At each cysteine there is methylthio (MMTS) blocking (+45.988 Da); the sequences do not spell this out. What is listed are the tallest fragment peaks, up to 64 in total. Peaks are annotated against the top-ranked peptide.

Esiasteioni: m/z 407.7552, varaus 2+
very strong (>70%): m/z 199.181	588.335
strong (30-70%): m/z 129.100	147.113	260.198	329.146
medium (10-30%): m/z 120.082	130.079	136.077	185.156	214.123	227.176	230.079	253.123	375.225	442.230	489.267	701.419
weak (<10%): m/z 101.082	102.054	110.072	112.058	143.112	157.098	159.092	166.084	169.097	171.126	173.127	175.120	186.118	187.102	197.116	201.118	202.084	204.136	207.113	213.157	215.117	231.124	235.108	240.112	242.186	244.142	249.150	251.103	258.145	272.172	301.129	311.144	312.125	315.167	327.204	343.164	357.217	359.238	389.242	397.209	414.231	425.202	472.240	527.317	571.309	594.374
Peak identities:
mz,ion
147.113,y1
199.181,a2
202.084,int ND-CO
227.176,b2
230.079,int ND
242.186,y2-H2O
260.198,y2
327.204,int IVN
329.146,int VND
343.164,int NDL
357.217,y3-H2O
375.225,y3
442.230,int IVND
472.240,y4-NH3
489.267,y4
571.309,y5-NH3
588.335,y5
701.419,y6
Peptide: IIVNDLK, probability 99%
Chemical formula: C37H67N9O11
Share of listed intensity explained: 63%
Backbone bonds with an ion: 6 of 6
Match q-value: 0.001
Order not fixed by the main ion series: none

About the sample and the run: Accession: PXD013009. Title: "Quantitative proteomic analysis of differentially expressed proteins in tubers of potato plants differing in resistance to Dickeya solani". The sample under study is from Solanum tuberosum. Sample conditions: material: tuber tissue. The protease used was trypsin. Run on Q Exactive.